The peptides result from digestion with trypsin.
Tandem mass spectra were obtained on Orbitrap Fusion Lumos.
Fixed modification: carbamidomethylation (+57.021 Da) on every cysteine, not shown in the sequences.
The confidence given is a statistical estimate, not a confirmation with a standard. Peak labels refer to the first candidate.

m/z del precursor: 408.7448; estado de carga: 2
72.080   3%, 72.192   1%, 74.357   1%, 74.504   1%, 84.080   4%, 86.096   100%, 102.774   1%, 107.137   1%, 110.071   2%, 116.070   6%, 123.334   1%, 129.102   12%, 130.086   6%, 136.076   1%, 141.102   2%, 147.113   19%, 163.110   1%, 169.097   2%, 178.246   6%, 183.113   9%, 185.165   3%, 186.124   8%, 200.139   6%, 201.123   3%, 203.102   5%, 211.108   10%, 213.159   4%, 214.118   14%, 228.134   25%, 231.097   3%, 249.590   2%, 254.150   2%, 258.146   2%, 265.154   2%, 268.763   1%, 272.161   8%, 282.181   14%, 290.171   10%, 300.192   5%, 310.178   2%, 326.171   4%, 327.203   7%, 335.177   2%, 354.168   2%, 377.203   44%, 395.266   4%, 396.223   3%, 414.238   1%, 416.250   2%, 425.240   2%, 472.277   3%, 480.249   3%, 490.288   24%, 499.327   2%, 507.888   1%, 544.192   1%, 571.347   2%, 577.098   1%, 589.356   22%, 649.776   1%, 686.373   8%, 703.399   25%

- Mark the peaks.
  - y1 +K, 147.113
- y2 +E(me), 290.171
- y3 +S, 377.203
- y4 +I, 490.288
- y5 +V, 589.356
- y6 +N, 703.399
- b2 +IN, 228.134
- b3 +V, 327.203
- y1-H2O, 129.102
- y1-NH3, 130.086
- y2-H2O, 272.161
- y4-H2O, 472.277
- y5-H2O, 571.347
- y6-NH3, 686.373
- b2-NH3, 211.108
- b3-NH3, 310.178
- a2, 200.139
- internal IS-H2O, 183.113
- internal VI-CO, 185.165
- internal NV-CO, 186.124
- internal IS, 201.123
- internal SE(me)-CO, 203.102
- internal VI, 213.159
- internal NV, 214.118
- internal SE(me), 231.097
- internal VIS-H2O, 282.181
- internal VIS, 300.192
- internal NVIS, 414.238
- immonium V, 72.080
- immonium K-NH3, 84.080
- immonium L/I, 86.096

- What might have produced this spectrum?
  1. INVISE(me)K	0.90

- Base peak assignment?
  The peak at m/z 86.096 is the ion immonium L/I, which here means the immonium ion of leucine or isoleucine.